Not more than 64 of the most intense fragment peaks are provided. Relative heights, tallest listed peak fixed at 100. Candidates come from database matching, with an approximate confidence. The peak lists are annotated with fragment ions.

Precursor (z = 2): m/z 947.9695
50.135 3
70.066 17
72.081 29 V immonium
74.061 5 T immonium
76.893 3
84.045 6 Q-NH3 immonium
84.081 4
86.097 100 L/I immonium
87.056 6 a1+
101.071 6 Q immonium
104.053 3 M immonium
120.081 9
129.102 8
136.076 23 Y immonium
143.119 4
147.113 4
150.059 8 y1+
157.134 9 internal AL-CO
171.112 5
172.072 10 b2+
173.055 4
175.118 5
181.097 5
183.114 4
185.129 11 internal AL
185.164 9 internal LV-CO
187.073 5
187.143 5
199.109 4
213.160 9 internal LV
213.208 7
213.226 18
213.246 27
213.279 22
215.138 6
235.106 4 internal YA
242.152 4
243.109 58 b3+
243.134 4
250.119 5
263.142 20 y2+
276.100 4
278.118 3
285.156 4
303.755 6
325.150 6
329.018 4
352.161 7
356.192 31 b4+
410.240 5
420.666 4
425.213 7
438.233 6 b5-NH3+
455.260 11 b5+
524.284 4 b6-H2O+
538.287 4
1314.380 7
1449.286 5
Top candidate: NGALVSINQGQTTNYAIM (strong)
Mods: none
Theoretical neutral mass: 1893.9255 Da
Precursor mass error: -0.5 ppm
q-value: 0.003
From protein: Large ribosomal subunit assembly factor BipA (bipA, A0A3F3H0F6)
Position in protein: 492-509
Protein's organism: Fructobacillus tropaeoli
Observed mass: 1893.924 Da
Peptide ends: one end was not made by the enzyme
Residues whose order the peaks leave open: N1-G2, S6-A16

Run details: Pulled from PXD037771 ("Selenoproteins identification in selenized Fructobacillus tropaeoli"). The sample derives from Fructobacillus tropaeoli. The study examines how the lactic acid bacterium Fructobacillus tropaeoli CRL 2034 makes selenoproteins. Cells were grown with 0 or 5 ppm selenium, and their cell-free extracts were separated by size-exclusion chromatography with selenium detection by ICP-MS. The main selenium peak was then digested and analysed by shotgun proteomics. Sample details: strain: CRL 2034; material: cell-free extract; medium: MRSf; time: 24 h growth; extract: size-exclusion chromatography selenium peak fraction, trypsin digest. Digestion was done with trypsin. Precursors were fragmented using HCD; instrument: Q Exactive HF.